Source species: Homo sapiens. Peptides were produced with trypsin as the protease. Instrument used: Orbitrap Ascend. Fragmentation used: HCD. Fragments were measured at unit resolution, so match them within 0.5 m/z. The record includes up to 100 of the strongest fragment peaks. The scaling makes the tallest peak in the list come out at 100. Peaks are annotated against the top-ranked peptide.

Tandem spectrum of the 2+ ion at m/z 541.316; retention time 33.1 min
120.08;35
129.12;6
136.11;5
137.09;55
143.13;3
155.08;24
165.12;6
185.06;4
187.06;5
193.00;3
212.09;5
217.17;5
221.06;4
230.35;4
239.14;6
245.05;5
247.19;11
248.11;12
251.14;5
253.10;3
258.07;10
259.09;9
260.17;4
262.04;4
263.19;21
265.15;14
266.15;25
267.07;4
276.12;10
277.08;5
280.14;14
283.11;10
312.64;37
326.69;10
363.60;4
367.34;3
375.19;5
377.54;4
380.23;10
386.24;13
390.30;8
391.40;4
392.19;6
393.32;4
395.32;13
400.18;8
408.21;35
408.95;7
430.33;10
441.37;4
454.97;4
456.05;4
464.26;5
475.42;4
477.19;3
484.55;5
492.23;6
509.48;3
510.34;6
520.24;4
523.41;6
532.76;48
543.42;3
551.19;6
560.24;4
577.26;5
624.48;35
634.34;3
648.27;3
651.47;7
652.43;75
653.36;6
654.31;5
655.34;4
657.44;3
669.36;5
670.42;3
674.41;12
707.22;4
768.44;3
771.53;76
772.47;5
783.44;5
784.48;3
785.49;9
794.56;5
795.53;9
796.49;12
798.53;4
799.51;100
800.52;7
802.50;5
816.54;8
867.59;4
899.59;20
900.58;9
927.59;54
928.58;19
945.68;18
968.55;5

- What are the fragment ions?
  155.08 -> y1 | 283.11 -> y2 | 430.33 -> y3 | 577.26 -> y4 | 674.41 -> y5 | 802.50 -> y6 | 968.55 -> y7 | 280.14 -> b2 | 408.21 -> b3 | 652.43 -> b5 | 326.69 -> b5++ | 799.51 -> b6 | 927.59 -> b7 | 137.09 -> y1-H2O | 265.15 -> y2-H2O | 266.15 -> y2-NH3 | 785.49 -> y6-NH3 | 263.19 -> b2-NH3 | 390.30 -> b3-H2O | 634.34 -> b5-H2O | 380.23 -> a3 | 899.59 -> a7 | 532.76 -> prec-H2O++ | 120.08 -> Imm-F | 653.36 -> b5 iso1 | 800.52 -> b6 iso1 | 928.58 -> b7 iso1

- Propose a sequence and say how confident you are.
  LR[+10.0083]QPFFQK[+8.0142] (99%)

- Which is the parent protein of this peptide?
  Protein SET (SET, Q01105), residues 76 to 83 (shared; other genes: 1).

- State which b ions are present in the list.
  b2, b3, b5, b6 and b7.